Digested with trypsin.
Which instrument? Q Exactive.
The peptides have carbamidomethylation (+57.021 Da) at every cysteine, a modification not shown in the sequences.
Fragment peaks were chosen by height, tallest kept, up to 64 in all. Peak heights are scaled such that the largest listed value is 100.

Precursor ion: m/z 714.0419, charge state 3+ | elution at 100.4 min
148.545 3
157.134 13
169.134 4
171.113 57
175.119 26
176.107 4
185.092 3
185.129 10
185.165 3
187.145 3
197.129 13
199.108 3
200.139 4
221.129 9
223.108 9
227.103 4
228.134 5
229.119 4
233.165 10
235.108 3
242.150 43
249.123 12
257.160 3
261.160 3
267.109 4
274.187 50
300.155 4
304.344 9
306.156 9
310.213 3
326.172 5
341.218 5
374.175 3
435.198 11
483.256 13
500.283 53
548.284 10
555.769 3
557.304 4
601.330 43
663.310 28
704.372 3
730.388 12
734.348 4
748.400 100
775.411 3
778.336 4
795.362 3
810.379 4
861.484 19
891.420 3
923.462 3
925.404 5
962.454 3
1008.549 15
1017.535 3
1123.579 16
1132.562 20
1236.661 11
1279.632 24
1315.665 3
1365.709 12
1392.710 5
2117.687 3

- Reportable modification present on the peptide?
  None.

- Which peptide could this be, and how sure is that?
  GLALDPAHEIDFIFTPEVR (prob. 0.99)

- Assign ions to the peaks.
  748.400 y6, 171.113 b2, 500.283 y4, 274.187 y2, 242.150 b3, 601.330 y5, 663.310 internal-PAHEID, 175.119 y1, 1279.632 b12, 1132.562 b11, 861.484 y7, 1123.579 y9, 1008.549 y8, 483.256 y4-NH3, 157.134 internal-LA-CO, 1365.709 y11, 730.388 y6-H2O, 249.123 internal-FT, 435.198 internal-PAHE, 1236.661 y10, 185.129 internal-LA, 233.165 internal-FI-CO, 548.284 internal-PAHEI, 221.129 internal-FT-CO, 306.156 internal-PAH, 1392.710 b13, 326.172 internal-LDP, 229.119 internal-LD, 300.155 internal-ALD, 227.103 internal-PE, 267.109 internal-HE, 1017.535 b10, 257.160 y2-NH3, 199.108 internal-TP, 261.160 internal-FI, 775.411 b8

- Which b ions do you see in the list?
  b2, b3, b8, b10, b11, b12 and b13.